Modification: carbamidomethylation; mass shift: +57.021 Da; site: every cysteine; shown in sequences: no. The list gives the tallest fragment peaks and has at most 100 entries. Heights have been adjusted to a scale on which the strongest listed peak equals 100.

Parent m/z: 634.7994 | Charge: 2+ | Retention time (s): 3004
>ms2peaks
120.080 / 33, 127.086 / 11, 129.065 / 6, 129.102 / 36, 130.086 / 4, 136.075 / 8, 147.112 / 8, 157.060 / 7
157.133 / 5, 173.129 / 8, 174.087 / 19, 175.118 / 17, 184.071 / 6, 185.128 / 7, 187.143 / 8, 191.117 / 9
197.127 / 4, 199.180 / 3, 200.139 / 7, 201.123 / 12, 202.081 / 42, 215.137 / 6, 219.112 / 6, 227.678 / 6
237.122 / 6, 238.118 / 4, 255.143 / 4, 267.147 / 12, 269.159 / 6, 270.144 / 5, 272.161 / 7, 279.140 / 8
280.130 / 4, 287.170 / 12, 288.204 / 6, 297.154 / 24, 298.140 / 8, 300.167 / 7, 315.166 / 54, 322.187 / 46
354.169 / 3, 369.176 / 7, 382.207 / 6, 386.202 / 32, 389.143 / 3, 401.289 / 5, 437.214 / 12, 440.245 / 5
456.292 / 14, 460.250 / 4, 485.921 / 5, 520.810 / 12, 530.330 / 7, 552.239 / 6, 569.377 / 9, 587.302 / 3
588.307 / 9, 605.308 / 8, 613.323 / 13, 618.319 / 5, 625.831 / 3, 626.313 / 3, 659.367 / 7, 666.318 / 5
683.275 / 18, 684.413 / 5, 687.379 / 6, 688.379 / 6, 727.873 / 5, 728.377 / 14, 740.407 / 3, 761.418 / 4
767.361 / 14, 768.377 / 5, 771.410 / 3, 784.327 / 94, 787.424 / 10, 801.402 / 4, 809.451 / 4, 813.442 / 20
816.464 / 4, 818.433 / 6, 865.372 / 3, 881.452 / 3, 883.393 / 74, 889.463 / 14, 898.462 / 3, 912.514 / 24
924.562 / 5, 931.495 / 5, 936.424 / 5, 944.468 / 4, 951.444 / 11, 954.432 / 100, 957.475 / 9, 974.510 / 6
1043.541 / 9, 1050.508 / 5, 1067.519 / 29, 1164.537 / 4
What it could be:
  NSLAVTMDDFR | confident
Formula: C53H85N15O19S; Theoretical neutral mass: 1267.5867 Da; Share of listed intensity explained: 56%; Cleavages seen: 9 of 10; Protein: Transitional endoplasmic reticulum ATPase (VCP, P55072); Neutral mass: 1267.584 Da; Cleavage: one end was not made by the enzyme
Fragment matches: 120.08 imm. F, 157.13 internal-LA-CO, 173.13 internal-SL-CO, 174.09 a2, 175.12 y1, 184.07 b2-H2O, 185.13 internal-LA, 201.12 internal-SL, 202.08 b2, 272.16 internal-SLA, 287.17 a3, 297.15 b3-H2O, 298.14 b3-NH3, 315.17 b3, 322.19 y2, 369.18 b4-NH3, 386.20 b4, 437.21 y3, 552.24 y4, 683.28 y5, 784.33 y6, 883.39 y7, 936.42 y8-H2O, 954.43 y8, 1067.52 y9

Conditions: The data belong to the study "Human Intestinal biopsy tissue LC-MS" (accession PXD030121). The sample analysed here came from Homo sapiens. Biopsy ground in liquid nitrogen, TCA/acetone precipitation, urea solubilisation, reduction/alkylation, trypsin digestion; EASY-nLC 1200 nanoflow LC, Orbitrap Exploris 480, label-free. Digestion: trypsin. Mass spectrometer Orbitrap Exploris 480, fragmentation HCD.